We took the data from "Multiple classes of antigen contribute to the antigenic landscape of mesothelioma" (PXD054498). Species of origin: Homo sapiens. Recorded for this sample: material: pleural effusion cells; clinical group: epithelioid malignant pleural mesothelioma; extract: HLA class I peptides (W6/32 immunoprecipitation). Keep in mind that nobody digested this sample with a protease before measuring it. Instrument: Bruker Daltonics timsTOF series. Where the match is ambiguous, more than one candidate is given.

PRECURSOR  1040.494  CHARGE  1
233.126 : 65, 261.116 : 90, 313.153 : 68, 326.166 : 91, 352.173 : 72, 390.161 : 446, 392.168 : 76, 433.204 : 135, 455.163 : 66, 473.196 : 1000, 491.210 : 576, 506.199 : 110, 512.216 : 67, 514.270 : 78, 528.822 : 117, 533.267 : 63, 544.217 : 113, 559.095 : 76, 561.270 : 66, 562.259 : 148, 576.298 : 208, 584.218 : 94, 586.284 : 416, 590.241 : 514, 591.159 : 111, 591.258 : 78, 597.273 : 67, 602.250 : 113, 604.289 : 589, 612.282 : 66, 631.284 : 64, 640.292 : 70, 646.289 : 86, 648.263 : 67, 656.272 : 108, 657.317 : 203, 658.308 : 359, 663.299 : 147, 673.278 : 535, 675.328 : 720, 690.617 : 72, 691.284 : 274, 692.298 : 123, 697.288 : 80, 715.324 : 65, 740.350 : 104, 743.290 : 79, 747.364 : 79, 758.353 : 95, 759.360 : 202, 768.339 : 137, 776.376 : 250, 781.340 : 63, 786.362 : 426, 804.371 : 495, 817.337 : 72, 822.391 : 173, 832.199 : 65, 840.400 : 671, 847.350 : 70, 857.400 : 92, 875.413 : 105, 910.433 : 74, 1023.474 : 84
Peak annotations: 840.400 = y7; 590.241 = b5; 691.284 = b6 +T; 804.371 = b7 +I; 875.413 = b8 +A; 822.391 = y7-H2O; 673.278 = b6-H2O; 786.362 = b7-H2O; 857.400 = b8-H2O; 663.299 = a6; 776.376 = a7; 1023.474 = precursor-NH3; 390.161 = int(EPY); 491.210 = int(PYET); 604.289 = int(PYETI); 675.328 = int(PYETIA); 692.298 = b6 iso1
Leading candidate: AEPYETIAF, secure
PTMs: none
Theoretical neutral mass: 1039.4862 Da
Explained intensity: 51%
Protein's organism: Homo sapiens
Measured neutral mass: 1039.487 Da
Stretches of unproven order: A1-E2, P3-E5